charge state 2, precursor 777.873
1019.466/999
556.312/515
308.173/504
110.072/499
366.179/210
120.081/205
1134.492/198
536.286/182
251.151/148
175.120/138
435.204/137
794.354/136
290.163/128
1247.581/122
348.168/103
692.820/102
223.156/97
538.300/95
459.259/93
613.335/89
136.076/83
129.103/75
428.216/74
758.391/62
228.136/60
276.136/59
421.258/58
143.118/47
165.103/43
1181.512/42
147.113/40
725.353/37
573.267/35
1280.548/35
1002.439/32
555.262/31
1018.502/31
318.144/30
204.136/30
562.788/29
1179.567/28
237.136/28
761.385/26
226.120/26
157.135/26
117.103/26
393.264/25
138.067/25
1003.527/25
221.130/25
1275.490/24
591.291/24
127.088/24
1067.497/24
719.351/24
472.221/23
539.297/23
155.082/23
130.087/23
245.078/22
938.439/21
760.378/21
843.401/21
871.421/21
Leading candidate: AVHLDPQPFDMER
P(correct): 99%
Could also be: nothing close
Formula: C68H103N19O21S
Explained intensity: 65%
Backbone bonds with an ion: 7 of 12
Measured neutral mass: 1553.731 Da
Order not fixed by the main ion series: A1-V2, P6-Q7, P8-D10, M11-E12
Ion assignments: 175.120 (y1+); 435.204 (y3+); 794.354 (y6+); 1019.466 (y8+); 1134.492 (y9+); 1247.581 (y10+); 692.820 (y11++); 308.173 (b3+); 421.258 (b4+); 536.286 (b5+); 1002.439 (y8-NH3+); 290.163 (b3-H2O+); 143.118 (a2+); 393.264 (a4+); 223.156 (int. HL-CO); 226.120 (int. PQ); 237.136 (int. VH); 251.151 (int. HL); 366.179 (int. HLD); 110.072 (H immonium); 120.081 (F immonium)

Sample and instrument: The enzyme used for digestion was trypsin. Acquired with HCD fragmentation.